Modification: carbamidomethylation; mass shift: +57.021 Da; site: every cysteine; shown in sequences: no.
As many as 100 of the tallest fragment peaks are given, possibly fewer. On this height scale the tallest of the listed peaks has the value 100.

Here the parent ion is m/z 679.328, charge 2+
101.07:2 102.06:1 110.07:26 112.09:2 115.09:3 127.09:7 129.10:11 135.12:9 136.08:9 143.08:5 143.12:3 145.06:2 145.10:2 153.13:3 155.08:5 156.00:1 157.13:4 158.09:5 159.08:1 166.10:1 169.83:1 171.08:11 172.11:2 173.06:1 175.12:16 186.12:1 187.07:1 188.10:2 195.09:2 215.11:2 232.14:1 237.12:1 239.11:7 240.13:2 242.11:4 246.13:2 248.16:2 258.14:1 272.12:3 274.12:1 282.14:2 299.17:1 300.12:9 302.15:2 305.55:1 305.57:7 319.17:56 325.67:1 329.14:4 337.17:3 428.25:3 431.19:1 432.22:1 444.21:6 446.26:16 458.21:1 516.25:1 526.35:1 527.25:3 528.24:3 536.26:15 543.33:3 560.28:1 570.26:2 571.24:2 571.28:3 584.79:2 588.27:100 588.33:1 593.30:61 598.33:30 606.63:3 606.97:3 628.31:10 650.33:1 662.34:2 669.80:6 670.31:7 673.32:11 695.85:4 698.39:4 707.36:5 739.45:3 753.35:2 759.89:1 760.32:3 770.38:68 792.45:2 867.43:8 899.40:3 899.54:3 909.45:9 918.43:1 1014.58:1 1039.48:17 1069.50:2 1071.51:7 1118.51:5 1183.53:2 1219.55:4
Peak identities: {"Imm-R-NH3": 112.09, "internal-PG-CO": 127.09, "a2": 145.06, "internal-PG": 155.08, "y1-NH3": 158.09, "b2": 173.06, "y1": 175.12, "y2-NH3": 215.11, "y2": 232.14, "b3": 272.12, "y3-NH3": 302.15, "y3": 319.17, "b4": 329.14, "y6-H2O": 570.26, "y6-NH3": 571.24, "y12-NH3++": 584.79, "y6": 588.27, "y12++": 593.30, "b6": 598.33, "b8-NH3": 753.35, "y8": 760.32, "b8": 770.38, "b9": 867.43, "y9-NH3": 899.40, "b11": 1039.48, "y11-NH3": 1069.50, "b13": 1183.53}
Proposed peptide: GDVGIRGDPGDSGR
Probability correct: 99%
Runners-up: n/a
Calculated monoisotopic mass: 1356.6382 Da | Share of listed intensity explained: 58% | Bond coverage: 9 of 13 | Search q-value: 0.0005 | From protein: Collagen alpha-3(VI) chain (Col6a3, E9PWQ3) | Protein's organism: Mus musculus | Residues the ladder does not order: G1-D2, I5-R6, G7-D8, G10-D11

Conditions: Organism: Mus musculus. The sample: treatment: pulsed SILAC heavy lysine diet. Peptides were generated by digestion with trypsin. Fragmentation used: HCD.